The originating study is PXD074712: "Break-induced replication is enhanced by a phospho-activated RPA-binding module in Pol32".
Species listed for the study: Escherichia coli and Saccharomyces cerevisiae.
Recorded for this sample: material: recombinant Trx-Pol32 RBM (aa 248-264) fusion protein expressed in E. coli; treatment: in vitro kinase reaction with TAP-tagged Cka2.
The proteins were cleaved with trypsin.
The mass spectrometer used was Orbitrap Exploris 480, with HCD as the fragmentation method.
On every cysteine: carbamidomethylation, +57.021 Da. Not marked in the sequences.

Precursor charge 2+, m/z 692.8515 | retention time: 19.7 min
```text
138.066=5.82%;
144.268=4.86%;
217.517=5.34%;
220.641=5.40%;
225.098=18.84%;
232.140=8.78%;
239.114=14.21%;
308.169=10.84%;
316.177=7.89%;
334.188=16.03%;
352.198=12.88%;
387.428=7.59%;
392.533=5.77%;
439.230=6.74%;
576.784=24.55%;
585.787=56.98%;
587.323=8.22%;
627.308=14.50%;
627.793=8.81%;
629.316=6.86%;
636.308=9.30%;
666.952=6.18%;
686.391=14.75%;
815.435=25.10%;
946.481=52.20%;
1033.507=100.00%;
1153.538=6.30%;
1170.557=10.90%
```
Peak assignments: 225.098 internal HS; 232.140 y2; 239.114 internal TH; 334.188 b3-H2O; 352.198 b3; 439.230 b4; 576.784 y10-H2O^2; 585.787 y10^2; 587.323 y5; 627.308 y11-H2O^2; 627.793 y11-NH3^2; 636.308 y11^2; 686.391 y6; 815.435 y7; 946.481 y8; 1033.507 y9; 1153.538 y10-NH3; 1170.557 y10
Best hit: LTHSMEVQQVGR
Probability: 0.99
Other contenders: none found
Calculated mass: 1383.6929 Da
Taxon: Escherichia coli
Measured neutral mass: 1383.688 Da
Order taken from the database: Q8-V10, G11-R12